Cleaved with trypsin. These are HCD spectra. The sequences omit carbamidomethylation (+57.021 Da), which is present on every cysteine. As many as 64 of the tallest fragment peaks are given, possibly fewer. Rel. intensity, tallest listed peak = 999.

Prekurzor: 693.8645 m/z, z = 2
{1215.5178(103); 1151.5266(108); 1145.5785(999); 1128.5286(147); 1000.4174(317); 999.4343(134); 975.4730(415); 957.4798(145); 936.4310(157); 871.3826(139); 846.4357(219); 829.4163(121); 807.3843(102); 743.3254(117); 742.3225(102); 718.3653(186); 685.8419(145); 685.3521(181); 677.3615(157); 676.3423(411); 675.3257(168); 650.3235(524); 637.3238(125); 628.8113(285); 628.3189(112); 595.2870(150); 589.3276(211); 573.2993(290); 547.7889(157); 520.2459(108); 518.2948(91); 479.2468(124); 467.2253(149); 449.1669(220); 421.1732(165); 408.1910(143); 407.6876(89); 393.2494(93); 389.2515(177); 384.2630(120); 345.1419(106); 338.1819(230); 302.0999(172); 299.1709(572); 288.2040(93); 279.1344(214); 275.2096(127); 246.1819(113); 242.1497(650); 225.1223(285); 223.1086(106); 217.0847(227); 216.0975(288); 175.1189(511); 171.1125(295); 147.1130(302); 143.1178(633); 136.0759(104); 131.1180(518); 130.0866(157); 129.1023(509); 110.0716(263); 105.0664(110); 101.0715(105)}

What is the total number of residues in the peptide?
Length: 12 residues.

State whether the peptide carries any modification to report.
No modifications to list.

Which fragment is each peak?
147.11 -> y1 +K | 275.21 -> y2 +K | 389.25 -> y3 +N | 518.29 -> y4 +E | 589.33 -> y5 +A | 718.37 -> y6 +E | 846.44 -> y7 +Q | 975.47 -> y8 +E | 1145.58 -> y10 +GL | 573.30 -> y10++ | 637.32 -> y11++ +Q | 242.15 -> b2 +LQ | 299.17 -> b3 +G | 129.10 -> y1-H2O | 130.09 -> y1-NH3 | 829.42 -> y7-NH3 | 628.32 -> y11-H2O++ | 628.81 -> y11-NH3++ | 225.12 -> b2-NH3 | 685.35 -> precursor-NH3++ | 101.07 -> imm Q

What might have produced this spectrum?
LQGLEQEAENKK (almost certain, 99%)

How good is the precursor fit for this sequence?
The calculated m/z comes out at 693.8648, for an error of -0.4 ppm.

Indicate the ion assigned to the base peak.
The ion y10 accounts for m/z 1145.5785: the last 10 residues (GLEQEAENKK), charge 1+.

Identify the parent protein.
Cingulin (Cgn, P59242), residues 931 to 942.

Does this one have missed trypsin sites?
The sequence shows 1: after K11.